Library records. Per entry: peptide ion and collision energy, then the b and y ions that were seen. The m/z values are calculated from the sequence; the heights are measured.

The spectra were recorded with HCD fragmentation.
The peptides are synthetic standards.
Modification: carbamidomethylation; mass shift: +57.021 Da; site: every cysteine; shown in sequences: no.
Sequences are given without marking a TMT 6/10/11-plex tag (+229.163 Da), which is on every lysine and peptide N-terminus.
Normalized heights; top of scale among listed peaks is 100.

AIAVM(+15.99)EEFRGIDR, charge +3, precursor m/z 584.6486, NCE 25
175.119 60 y1+
301.207 4 b1+
382.214 41 y6++
414.291 4 b2+
446.735 17 y7++
460.251 7 y4+
485.328 9 b3+
646.847 5 b9++
669.827 4 y11++
726.369 6 y12++
731.900 4 b11++
789.413 100 b12++
860.475 8 b6+
989.518 15 b7+

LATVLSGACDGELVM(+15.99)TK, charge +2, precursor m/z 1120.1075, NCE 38
343.254 61 b1+
376.276 60 y1+
414.291 59 b2+
477.323 36 y2+
515.339 100 b3+
614.407 92 b4+
624.359 15 y3+
723.427 3 y4+
727.492 65 b5+
814.524 26 b6+
836.511 4 y5+
871.545 13 b7+
942.582 19 b8+
1022.575 9 y7+
1102.613 6 b9+
1217.640 18 b10+
1403.704 12 b12+
1512.724 3 y12+
1516.788 8 b13+

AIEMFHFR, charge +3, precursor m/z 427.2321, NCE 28
175.119 13 y1+
230.127 42 y3++
301.207 15 b1+
303.661 19 y4++
322.187 42 y2+
369.181 9 y5++
414.291 43 b2+
433.703 2 y6++
459.246 81 y3+
479.755 4 b6++
490.245 2 y7++
543.334 100 b3+
606.315 48 y4+
674.374 50 b4+
737.355 14 y5+
821.443 15 b5+
866.398 4 y6+
979.482 1 y7+

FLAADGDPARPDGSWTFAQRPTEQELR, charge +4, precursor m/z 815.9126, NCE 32
175.119 6 y1+
288.203 12 y2+
377.239 4 b1+
490.323 4 b2+
545.304 2 y4+
561.360 2 b3+
622.335 2 b10++
632.397 2 b4+
728.375 8 b12++
747.424 12 b5+
781.393 100 y20+++
797.068 2 b20+++
838.742 16 y22+++
872.447 6 y7+
903.450 10 y15++
919.472 45 b7+
991.816 10 b25+++
1009.490 8 y17++
1029.510 2 b26+++

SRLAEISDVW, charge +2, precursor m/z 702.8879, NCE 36
205.097 9 y1+
304.166 2 y2+
393.737 9 b5++
450.279 2 b6++
473.303 1 b2+
493.795 4 b7++
551.309 100 b8++
586.387 1 b3+
600.843 6 b9++
657.424 1 b4+
786.467 7 b5+
899.551 2 b6+
986.583 2 b7+
1101.610 37 b8+
1200.679 3 b9+

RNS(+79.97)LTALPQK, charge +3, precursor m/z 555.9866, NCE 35
193.639 2 b1++
250.661 4 b2++
301.197 33 y3++
334.160 8 b3++
357.739 1 y4++
376.276 32 y1+
386.271 1 b1+
441.226 6 b5++
476.744 14 b6++
500.314 2 b2+
504.334 19 y2+
533.286 12 b7++
601.387 100 y3+
714.471 10 y4+
785.508 6 y5+
886.556 3 y6+
999.640 1 y7+
1065.566 1 b7+

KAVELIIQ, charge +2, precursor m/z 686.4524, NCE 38
147.076 28 y1+
260.160 14 y2+
443.792 100 b4++
486.329 20 y4+
500.334 94 b5++
556.876 31 b6++
587.428 3 b1+
613.418 3 b7++
658.465 2 b2+
757.534 2 b3+
886.576 9 b4+
999.660 9 b5+
1112.744 4 b6+

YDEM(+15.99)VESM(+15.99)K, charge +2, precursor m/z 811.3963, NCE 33
376.276 33 y1+
393.234 50 b1+
508.260 100 b2+
610.343 33 y3+
637.303 50 b3+

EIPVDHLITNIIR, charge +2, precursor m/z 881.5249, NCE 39
175.119 18 y1+
288.203 3 y2+
359.213 100 b1+
401.287 3 y3+
460.756 25 b6++
472.297 47 b2+
490.306 2 y8++
515.330 2 y4+
517.298 14 b7++
547.819 1 y9++
569.350 4 b3+
573.840 7 b8++
616.378 7 y5+
624.363 3 b9++
645.880 5 y11++
668.418 4 b4+
681.385 4 b10++
702.422 2 y12++
729.462 8 y6+
737.927 4 b11++
783.445 29 b5+
842.546 8 y7+
920.504 8 b6+
979.605 65 y8+
1033.588 3 b7+
1094.632 9 y9+
1193.700 3 y10+
1290.753 44 y11+
1403.837 8 y12+